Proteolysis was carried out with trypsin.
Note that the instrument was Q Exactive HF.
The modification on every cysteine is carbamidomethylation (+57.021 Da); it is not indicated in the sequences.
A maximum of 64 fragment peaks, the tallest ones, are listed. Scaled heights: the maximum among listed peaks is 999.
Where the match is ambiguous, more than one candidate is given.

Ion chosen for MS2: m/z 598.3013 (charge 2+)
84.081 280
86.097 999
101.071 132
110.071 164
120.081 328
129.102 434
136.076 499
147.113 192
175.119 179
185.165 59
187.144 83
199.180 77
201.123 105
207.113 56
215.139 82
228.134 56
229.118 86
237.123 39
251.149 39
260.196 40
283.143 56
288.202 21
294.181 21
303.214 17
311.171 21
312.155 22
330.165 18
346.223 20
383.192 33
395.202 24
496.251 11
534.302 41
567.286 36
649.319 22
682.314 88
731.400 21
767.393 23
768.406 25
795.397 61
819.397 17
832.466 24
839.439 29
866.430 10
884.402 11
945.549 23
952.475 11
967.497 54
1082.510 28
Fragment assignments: {"175.119": "y1", "395.202": "y3", "496.251": "y4", "567.286": "y5", "682.314": "y6", "795.397": "y7", "866.430": "y8", "1082.510": "y10", "229.118": "b2", "330.165": "b3", "312.155": "b3-H2O", "383.192": "b4-H2O", "201.123": "a2", "86.097": "Imm-L/I", "136.076": "Imm-Y"}
Suggested sequence: IDTAIDATGYR
Conf.: 0.99
Competing matches: nothing close
Chemical formula: C51H82N14O19 | Error: -0.0 ppm | Matched intensity: 47% | Cleavages seen: 9 of 10 | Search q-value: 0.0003 | Observed mass: 1194.588 Da